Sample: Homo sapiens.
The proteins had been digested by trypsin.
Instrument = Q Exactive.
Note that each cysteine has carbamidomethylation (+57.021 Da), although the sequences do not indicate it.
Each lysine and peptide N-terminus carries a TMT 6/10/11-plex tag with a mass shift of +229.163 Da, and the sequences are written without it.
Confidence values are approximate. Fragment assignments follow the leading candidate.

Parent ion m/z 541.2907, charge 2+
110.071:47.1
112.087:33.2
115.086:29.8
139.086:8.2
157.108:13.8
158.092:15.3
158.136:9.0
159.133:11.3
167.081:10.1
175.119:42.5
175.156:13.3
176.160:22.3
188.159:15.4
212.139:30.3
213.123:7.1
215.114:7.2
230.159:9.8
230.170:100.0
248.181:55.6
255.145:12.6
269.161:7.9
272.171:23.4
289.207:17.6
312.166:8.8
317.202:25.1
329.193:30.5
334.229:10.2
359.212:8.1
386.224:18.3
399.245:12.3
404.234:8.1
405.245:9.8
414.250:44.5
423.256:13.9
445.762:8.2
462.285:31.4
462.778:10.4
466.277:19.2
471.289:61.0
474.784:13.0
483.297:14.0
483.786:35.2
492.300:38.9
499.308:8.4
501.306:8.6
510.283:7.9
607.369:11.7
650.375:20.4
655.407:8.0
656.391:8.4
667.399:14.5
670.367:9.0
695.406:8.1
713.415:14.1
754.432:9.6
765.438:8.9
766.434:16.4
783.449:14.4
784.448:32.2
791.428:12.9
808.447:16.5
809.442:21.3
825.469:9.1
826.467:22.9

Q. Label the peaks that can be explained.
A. whole tag at 230.17, y1 at 175.12, precursor-H3PO4++ at 492.30, imm. R-NH3 at 112.09, y3 at 329.19, b1 at 317.20, y2 at 272.17, b2-H3PO4 at 386.22, a1 at 289.21, y1-NH3 at 158.09, y6-H3PO4 at 667.40, y1-H2O at 157.11, y2-NH3 at 255.15, b6-H3PO4++ at 405.25, y3-NH3 at 312.17, b3-H3PO4 at 499.31, b4-H3PO4 at 655.41

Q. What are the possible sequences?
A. SS[+79.9663]LRGPR
Match confidence: very high

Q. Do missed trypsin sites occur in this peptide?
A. 1 found, after R4.

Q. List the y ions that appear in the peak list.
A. y1, y2 and y3.

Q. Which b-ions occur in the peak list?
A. b1.

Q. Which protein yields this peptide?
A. Segment polarity protein dishevelled homolog DVL-3 (DVL3, Q92997), residues 611 to 617.